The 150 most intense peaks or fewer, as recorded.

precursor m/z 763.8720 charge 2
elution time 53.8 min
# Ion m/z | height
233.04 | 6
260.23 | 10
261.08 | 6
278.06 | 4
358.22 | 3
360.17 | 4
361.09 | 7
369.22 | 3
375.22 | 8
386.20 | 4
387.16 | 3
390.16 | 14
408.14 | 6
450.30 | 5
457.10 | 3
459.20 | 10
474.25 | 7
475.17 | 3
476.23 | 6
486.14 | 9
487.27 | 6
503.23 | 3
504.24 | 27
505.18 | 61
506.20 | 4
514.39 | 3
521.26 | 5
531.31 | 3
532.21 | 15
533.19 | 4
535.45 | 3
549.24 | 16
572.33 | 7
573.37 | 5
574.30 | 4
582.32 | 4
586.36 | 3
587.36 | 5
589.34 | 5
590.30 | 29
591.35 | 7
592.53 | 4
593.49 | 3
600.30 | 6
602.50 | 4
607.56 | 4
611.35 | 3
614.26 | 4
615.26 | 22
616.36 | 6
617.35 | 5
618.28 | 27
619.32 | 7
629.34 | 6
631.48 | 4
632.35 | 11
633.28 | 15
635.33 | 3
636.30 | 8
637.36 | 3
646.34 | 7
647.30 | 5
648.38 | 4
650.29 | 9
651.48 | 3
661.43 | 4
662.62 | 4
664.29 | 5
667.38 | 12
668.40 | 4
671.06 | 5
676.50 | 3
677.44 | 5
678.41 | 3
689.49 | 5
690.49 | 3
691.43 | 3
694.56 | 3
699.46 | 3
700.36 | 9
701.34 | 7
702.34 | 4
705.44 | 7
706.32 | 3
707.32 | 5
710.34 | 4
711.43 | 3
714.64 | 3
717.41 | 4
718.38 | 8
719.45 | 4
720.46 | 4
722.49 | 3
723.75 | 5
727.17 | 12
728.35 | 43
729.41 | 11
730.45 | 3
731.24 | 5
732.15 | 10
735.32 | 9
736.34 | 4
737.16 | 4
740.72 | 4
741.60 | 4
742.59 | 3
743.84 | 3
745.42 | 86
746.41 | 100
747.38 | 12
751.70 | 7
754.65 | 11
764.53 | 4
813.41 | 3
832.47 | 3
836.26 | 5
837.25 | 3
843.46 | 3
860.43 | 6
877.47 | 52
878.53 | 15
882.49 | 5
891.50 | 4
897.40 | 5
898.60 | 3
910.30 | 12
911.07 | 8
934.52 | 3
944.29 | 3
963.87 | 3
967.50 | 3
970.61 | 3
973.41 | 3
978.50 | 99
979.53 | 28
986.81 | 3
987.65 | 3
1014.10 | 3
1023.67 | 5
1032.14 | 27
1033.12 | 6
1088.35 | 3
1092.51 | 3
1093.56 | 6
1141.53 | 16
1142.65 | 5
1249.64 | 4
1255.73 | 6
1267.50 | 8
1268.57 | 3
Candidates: {"VGDNYTIPYEDLK": "high"}
Formula: C69H103N15O24 | Theoretical neutral mass: 1525.7300 Da | Error: -0.4 ppm | Matched intensity: 42% | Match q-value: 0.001 | Measured neutral mass: 1525.729 Da | Order taken from the database: V1-N4, I7-P8, L12-K13
Marked peaks: y(2) (260.23) | b(4)-NH3 (369.22) | y(3) (375.22) | b(4) (386.20) | y(4) (504.24) | a(5) (521.26) | b(5)-H2O (531.31) | b(5)-NH3 (532.21) | b(5)-NH3 isotope (533.19) | b(5) (549.24) | b(6)-H2O (632.35) | b(6)-NH3 (633.28) | b(6) (650.29) | b(6) isotope (651.48) | y(5) (667.38) | y(5) isotope (668.40) | a(7) (735.32) | b(7)-H2O (745.42) | b(7)-NH3 or y(6)-H2O (746.41) | y(7) (877.47) | y(7) isotope (878.53) | y(8) (978.50) | y(8) isotope (979.53) | y(9) (1141.53) | y(9) isotope (1142.65) | b(11) (1267.50) | b(11) isotope (1268.57)

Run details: Enzyme: trypsin. The spectra come from LTQ Orbitrap Velos, and fragmentation was by CID. MS2 resolution: low (0.5 m/z tolerance).